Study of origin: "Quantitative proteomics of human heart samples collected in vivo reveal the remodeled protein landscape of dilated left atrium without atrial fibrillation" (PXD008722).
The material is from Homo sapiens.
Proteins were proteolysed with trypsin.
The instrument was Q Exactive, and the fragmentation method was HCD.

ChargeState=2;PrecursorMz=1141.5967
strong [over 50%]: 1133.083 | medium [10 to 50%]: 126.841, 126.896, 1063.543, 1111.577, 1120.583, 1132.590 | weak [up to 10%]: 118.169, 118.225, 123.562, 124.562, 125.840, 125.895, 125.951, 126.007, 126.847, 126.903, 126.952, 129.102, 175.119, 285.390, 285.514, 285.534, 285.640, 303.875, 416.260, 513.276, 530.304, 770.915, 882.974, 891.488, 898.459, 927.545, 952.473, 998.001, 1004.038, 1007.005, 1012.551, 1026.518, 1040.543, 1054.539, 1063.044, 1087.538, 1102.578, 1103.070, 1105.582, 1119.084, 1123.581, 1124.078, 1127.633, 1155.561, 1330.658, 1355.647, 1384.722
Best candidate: [Acetyl]-SELEQLRQEAEQLRNQIR
Certainty: 0.99
Mods: acetylation on the N-terminus; Explained intensity: 50%; Observed mass: 2281.179 Da
Assigned peaks:
* 1133.083 = precursor-NH3²⁺
* 1132.590 = precursor-H2O²⁺
* 1012.551 = y16²⁺
* 891.488 = y14²⁺
* 1054.539 = b17²⁺
* 1355.647 = b11
* 927.545 = y7
* 1155.561 = b9
* 1127.633 = y9
* 530.304 = y4
* 898.459 = b7
* 175.119 = y1
* 513.276 = y4-NH3
* 882.974 = y14-NH3²⁺
* 1004.038 = y16-NH3²⁺
* 416.260 = y3
* 998.001 = b16²⁺
* 1384.722 = y11
* 1026.518 = b8
* 770.915 = y12²⁺